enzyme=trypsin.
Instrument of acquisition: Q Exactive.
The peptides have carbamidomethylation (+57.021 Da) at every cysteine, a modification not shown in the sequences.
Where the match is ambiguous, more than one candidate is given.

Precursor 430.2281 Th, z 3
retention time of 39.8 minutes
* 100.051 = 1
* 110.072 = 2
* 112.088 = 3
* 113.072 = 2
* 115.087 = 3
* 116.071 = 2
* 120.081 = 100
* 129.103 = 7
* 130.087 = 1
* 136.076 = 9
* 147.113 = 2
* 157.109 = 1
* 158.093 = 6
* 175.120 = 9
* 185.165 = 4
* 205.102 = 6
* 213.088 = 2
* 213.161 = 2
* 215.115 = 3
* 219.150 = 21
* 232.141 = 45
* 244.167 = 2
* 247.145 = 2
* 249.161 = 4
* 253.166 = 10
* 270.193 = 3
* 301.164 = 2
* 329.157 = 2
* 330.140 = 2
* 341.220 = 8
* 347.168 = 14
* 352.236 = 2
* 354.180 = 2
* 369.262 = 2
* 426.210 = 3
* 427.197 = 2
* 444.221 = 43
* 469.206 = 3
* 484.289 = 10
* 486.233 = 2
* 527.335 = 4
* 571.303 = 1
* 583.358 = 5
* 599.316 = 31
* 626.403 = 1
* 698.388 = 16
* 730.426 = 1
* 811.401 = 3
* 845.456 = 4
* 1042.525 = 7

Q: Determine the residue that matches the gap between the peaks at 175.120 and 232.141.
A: The gap equals 57.021 and corresponds to glycine (G), which has a residue mass of 57.021.

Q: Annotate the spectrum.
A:
- 175.120: y1
- 232.141: y2
- 347.168: y3
- 444.221: y4
- 1042.525: y9
- 571.303: y10++
- 247.145: b2
- 730.426: b6
- 845.456: b7
- 157.109: y1-H2O
- 158.093: y1-NH3
- 215.115: y2-NH3
- 329.157: y3-H2O
- 330.140: y3-NH3
- 426.210: y4-H2O
- 427.197: y4-NH3
- 219.150: a2
- 185.165: internal VI-CO
- 213.088: internal DP
- 213.161: internal VI
- 270.193: internal IR
- 369.262: internal VIR
- 484.289: internal IRVD
- 486.233: internal RVDD
- 112.088: imm. R-NH3
- 120.081: imm. F

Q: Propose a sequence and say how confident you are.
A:
1. FVIRVDDPN[Deamidated]GR - 99%